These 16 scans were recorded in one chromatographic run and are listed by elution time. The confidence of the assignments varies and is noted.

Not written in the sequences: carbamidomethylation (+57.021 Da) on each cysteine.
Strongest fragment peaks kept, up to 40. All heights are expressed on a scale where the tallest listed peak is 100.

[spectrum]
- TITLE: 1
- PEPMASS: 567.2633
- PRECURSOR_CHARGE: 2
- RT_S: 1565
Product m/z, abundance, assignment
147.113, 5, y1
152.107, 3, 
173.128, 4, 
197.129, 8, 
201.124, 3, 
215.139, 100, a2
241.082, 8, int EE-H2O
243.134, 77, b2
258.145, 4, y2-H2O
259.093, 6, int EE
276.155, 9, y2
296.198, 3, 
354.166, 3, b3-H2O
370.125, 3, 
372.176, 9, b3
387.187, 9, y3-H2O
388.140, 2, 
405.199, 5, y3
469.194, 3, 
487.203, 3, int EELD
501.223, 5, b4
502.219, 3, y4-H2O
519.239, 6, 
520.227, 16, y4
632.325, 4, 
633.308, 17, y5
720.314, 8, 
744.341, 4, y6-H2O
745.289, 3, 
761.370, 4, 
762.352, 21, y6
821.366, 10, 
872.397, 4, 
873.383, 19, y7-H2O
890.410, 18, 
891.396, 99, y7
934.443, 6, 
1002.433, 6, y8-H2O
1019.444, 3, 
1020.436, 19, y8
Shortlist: {"LEEELDQ[Deamidated]EK": 0.99}
Theoretical neutral mass: 1132.5136 Da
Intensity explained: 83%
Bonds covered: 8 of 8
Taxon: Homo sapiens

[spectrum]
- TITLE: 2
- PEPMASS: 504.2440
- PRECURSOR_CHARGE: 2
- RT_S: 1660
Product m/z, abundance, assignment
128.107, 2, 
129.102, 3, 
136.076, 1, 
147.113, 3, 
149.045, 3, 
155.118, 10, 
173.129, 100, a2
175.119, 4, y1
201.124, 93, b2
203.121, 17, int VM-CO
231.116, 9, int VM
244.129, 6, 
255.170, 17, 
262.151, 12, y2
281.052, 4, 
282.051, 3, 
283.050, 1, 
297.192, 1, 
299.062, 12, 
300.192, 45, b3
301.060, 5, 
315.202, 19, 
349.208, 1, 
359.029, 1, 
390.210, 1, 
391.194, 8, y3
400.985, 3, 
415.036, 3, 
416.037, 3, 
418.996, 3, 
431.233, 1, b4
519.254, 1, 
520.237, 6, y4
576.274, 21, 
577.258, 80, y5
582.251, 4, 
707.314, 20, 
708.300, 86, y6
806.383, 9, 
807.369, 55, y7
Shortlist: {"SLVMGEQ[Deamidated]SR": 0.99}
Theoretical neutral mass: 1006.4753 Da
Intensity explained: 76%
Bonds covered: 7 of 8
Taxon: Homo sapiens

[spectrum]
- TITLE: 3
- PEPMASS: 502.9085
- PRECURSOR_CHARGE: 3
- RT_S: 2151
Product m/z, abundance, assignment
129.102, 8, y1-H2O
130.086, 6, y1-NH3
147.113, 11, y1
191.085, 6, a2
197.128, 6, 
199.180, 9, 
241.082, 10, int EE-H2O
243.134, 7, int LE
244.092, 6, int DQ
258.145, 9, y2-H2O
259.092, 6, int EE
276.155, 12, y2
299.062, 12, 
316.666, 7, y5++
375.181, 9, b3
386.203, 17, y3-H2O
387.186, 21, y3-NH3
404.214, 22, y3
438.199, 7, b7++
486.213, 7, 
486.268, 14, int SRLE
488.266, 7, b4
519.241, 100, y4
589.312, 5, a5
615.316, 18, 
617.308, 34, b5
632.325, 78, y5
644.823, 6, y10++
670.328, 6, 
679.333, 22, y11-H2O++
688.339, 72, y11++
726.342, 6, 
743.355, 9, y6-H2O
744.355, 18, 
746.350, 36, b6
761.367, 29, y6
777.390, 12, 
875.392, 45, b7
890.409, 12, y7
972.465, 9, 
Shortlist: {"MSRLEEELDQEK": 0.99}
Theoretical neutral mass: 1505.7032 Da
Intensity explained: 86%
Bonds covered: 11 of 11
Taxon: Homo sapiens

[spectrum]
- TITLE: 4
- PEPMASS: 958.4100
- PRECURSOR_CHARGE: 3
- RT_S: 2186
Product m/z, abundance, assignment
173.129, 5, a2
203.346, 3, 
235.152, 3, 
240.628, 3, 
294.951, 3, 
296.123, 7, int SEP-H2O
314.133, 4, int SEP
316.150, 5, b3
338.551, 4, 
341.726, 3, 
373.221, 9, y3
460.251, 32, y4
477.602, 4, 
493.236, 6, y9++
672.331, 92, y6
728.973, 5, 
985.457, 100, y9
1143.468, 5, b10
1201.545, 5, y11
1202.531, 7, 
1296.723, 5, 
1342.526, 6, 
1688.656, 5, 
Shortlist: {"SLDLDHSMDEAGAGASNSEPSEPDSPTR isolated at M+1": 0.80, "SLDLDHSMDEAGAGASN[Deamidated]SEPSEPDSPTR": 0.10}
The 1 Da shift has two readings: isotope or deamidation.
Taxon: Homo sapiens

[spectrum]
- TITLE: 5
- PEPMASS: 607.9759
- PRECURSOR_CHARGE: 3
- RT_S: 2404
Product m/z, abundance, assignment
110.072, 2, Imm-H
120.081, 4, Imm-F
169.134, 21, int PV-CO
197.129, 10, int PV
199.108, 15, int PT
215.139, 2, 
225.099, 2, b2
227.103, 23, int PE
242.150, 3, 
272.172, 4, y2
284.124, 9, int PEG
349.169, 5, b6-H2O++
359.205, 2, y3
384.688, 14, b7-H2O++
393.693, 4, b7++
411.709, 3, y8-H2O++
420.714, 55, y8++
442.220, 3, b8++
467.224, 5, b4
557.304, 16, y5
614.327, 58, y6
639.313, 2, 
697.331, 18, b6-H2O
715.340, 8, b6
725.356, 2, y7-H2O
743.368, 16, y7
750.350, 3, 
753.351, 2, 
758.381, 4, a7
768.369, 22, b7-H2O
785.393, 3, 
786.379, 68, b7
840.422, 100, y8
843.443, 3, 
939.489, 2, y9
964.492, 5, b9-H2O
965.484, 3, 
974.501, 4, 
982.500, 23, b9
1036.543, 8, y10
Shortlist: {"HSQ[Deamidated]LFTAPVPEGPTSPR": 0.99}
Theoretical neutral mass: 1820.9057 Da
Intensity explained: 96%
Bonds covered: 11 of 16
Taxon: Homo sapiens

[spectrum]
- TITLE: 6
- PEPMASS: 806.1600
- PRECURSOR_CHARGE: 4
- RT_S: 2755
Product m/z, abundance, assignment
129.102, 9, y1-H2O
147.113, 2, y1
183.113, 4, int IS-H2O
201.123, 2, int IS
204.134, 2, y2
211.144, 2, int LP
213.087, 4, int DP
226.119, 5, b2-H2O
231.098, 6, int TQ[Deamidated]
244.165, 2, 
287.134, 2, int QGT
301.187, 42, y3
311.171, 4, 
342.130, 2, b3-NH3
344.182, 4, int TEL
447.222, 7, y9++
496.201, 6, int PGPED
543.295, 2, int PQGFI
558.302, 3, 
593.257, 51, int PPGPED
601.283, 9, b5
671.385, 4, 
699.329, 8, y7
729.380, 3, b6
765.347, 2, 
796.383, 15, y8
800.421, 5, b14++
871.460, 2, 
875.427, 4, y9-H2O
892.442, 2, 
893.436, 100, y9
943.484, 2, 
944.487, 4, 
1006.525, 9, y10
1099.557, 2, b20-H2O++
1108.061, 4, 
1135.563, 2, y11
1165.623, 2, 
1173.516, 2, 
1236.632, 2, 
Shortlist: {"DKDEIKPQGFISLQGTQ[Deamidated]VTELPPGPEDPGK": 0.55, "DKDEIKPQGFISLQGTQVTELPPGPEDPGK isolated at M+1": 0.30}
Taxon: Homo sapiens

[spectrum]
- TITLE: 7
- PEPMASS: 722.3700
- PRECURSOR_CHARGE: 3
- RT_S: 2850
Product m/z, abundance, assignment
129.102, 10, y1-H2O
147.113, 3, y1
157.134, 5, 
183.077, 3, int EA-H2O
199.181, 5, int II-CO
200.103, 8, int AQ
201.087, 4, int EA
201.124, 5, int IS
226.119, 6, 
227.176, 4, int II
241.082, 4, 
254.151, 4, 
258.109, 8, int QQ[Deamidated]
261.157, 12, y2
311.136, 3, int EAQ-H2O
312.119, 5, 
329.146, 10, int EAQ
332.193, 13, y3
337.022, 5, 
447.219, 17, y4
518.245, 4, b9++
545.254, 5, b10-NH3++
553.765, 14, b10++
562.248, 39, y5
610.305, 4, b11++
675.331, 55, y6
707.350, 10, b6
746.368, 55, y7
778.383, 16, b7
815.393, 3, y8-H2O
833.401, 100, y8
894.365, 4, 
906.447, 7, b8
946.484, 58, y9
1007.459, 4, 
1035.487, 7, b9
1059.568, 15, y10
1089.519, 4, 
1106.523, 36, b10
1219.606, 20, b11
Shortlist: {"LVHNNEAQQ[Deamidated]AIISALDDANK": 0.85}
Theoretical neutral mass: 2164.0760 Da
Intensity explained: 93%
Bonds covered: 14 of 19
Taxon: Homo sapiens

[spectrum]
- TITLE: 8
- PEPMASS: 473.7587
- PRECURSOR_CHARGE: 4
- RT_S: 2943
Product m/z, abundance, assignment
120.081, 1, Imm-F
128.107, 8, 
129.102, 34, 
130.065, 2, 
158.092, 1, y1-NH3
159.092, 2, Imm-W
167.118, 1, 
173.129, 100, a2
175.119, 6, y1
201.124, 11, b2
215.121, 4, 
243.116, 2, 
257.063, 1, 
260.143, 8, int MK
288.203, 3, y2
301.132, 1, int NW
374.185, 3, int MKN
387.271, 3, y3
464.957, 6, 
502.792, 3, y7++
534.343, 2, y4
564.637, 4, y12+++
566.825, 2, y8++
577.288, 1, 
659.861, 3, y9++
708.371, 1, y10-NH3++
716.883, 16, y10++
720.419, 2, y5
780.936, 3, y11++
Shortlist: {"SIMKNWQQRWFVLR": 0.99}
Theoretical neutral mass: 1891.0039 Da
Intensity explained: 75%
Bonds covered: 11 of 13
Taxon: Homo sapiens

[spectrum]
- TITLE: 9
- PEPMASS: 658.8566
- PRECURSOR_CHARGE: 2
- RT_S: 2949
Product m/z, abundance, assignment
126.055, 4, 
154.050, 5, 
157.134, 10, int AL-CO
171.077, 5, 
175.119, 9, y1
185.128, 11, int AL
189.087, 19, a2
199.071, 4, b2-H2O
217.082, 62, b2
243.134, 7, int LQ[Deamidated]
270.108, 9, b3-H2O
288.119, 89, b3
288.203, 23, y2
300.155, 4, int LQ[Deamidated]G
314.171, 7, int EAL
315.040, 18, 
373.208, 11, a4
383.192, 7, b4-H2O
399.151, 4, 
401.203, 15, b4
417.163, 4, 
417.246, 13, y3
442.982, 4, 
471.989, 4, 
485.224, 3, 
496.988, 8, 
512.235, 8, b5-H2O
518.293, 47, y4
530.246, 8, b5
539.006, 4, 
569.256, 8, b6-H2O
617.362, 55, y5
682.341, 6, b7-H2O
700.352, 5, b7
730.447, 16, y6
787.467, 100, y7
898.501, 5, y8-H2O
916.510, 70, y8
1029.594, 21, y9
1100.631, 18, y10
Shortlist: {"SEALQ[Deamidated]GLVTELR": 0.99}
Theoretical neutral mass: 1315.6983 Da
Intensity explained: 91%
Bonds covered: 10 of 11
Taxon: Homo sapiens

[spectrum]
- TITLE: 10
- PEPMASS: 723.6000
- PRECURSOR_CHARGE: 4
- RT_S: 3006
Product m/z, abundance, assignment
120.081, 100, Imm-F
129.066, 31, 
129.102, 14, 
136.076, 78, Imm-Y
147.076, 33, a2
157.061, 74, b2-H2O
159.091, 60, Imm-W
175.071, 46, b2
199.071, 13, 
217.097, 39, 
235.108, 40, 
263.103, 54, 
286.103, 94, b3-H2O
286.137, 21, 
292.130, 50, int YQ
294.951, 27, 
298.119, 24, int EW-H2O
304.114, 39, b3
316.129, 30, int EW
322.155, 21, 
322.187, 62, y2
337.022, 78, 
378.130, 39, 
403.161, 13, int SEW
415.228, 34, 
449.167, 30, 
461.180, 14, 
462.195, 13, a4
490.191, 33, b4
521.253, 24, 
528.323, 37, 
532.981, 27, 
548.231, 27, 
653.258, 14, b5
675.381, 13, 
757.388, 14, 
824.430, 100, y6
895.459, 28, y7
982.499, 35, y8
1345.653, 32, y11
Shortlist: {"SSEWYQSLNLTHVPEHSAPIYEFR isolated at M+1": 0.85}
Theoretical neutral mass: 2889.3722 Da
Intensity explained: 62%
Bonds covered: 9 of 23
Taxon: Homo sapiens

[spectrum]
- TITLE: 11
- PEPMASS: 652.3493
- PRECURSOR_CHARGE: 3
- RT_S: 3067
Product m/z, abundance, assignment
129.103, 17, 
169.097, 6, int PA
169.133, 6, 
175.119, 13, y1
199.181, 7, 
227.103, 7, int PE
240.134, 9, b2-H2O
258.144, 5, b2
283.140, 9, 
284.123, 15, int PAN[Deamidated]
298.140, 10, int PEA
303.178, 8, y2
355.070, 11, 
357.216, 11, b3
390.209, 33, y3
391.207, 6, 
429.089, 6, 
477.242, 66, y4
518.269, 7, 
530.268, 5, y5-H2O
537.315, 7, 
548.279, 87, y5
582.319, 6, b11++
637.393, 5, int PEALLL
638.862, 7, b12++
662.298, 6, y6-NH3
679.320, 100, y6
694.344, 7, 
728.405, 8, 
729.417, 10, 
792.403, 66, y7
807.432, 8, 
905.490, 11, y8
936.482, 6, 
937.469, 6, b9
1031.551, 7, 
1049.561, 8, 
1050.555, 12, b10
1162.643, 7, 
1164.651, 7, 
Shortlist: {"EKVPAN[Deamidated]PEALLLMASSQR": 0.50, "EKVPANPEALLLMASSQR isolated at M+1": 0.45}
The 1 Da shift has two readings: isotope or deamidation.
Taxon: Homo sapiens

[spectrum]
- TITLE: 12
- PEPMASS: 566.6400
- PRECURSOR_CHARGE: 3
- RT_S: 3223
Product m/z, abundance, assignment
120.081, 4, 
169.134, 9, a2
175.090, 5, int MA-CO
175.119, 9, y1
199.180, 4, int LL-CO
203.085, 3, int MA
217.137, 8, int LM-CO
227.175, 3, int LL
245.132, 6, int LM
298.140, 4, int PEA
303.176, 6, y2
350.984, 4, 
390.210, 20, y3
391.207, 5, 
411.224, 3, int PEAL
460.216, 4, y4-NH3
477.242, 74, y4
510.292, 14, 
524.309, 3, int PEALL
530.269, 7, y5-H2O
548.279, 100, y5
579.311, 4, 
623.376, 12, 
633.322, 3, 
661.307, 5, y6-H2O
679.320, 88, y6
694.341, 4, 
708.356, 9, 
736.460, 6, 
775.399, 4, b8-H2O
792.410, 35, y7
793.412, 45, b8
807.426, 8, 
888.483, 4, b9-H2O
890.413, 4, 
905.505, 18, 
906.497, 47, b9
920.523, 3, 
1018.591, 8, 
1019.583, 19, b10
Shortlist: {"VPAN[Deamidated]PEALLLMASSQR": 0.85}
Theoretical neutral mass: 1696.8818 Da
Intensity explained: 83%
Bonds covered: 8 of 15
Taxon: Homo sapiens

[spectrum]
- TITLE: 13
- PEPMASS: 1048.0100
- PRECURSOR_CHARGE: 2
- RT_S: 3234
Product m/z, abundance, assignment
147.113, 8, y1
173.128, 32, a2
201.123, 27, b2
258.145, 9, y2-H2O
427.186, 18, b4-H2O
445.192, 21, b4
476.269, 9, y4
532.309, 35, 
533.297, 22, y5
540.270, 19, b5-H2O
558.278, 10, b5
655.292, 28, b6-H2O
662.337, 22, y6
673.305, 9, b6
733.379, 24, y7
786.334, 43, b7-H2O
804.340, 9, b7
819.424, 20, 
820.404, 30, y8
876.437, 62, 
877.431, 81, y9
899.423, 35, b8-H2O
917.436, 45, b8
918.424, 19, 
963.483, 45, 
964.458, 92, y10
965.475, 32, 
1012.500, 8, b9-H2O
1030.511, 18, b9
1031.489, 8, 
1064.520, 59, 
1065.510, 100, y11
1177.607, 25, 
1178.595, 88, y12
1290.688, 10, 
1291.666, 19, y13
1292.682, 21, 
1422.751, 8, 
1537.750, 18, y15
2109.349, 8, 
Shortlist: {"SLEDIDMLLTSGSAEGSLQ[Deamidated]K": 0.99}
Theoretical neutral mass: 2094.0038 Da
Intensity explained: 71%
Bonds covered: 15 of 19
Taxon: Homo sapiens

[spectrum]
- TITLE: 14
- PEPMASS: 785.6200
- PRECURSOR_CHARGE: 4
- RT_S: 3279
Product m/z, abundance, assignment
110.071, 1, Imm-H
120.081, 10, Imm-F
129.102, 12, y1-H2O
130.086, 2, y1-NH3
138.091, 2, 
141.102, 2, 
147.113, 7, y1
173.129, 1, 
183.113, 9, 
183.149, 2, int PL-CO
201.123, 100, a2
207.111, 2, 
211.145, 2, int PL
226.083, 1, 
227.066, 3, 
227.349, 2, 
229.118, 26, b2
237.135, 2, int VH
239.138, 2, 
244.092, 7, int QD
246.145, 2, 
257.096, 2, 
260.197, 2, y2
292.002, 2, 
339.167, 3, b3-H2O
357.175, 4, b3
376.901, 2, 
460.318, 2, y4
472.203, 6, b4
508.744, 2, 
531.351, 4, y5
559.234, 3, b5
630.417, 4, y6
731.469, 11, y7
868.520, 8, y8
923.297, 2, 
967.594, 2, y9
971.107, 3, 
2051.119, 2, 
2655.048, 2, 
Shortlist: {"DLQDSFDCGEKPLFDSTTDVHTVASLLK isolated at M+1": 0.90}
Theoretical neutral mass: 3137.4863 Da
Intensity explained: 84%
Bonds covered: 12 of 27
Taxon: Homo sapiens

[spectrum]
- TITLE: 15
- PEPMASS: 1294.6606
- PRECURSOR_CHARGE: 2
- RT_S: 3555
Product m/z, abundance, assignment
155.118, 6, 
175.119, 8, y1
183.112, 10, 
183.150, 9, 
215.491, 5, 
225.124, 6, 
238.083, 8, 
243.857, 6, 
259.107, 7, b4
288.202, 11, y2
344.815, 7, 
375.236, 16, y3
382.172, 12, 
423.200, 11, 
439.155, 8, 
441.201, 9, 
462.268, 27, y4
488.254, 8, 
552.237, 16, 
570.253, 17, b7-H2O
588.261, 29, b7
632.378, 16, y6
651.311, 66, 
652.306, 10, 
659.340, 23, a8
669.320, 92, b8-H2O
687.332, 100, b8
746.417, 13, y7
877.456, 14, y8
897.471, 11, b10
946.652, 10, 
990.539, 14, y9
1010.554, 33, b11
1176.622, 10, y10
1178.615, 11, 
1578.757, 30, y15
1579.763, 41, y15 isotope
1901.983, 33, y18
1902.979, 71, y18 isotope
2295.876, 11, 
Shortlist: {"GGGSSLEVPIISSGGNWLMNGLSSLR": 0.99}
Theoretical neutral mass: 2587.3064 Da
Intensity explained: 73%
Bonds covered: 14 of 25
Taxon: Homo sapiens

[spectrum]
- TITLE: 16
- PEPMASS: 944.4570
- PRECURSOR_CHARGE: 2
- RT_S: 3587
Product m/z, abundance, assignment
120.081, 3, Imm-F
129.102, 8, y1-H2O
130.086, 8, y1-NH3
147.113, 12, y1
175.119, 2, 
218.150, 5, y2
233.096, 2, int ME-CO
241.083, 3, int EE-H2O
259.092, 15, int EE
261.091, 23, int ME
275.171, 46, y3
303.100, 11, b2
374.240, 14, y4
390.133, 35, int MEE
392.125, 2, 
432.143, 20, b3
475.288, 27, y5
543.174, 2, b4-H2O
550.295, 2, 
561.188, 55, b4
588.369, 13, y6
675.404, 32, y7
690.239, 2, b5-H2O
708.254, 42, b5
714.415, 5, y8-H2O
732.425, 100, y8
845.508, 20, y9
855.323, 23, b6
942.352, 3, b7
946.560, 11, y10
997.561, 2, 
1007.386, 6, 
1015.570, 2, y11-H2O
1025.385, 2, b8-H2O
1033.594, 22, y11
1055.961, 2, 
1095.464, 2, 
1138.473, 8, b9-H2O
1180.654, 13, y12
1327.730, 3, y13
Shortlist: {"[Acetyl]-EMEEFFSTLGSLTVGAK": 0.99}
Theoretical neutral mass: 1886.8972 Da
Intensity explained: 97%
Bonds covered: 15 of 16
Taxon: Homo sapiens

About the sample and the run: The biological source of the sample is Homo sapiens. Proteolysis was carried out with trypsin. Frag. method: HCD.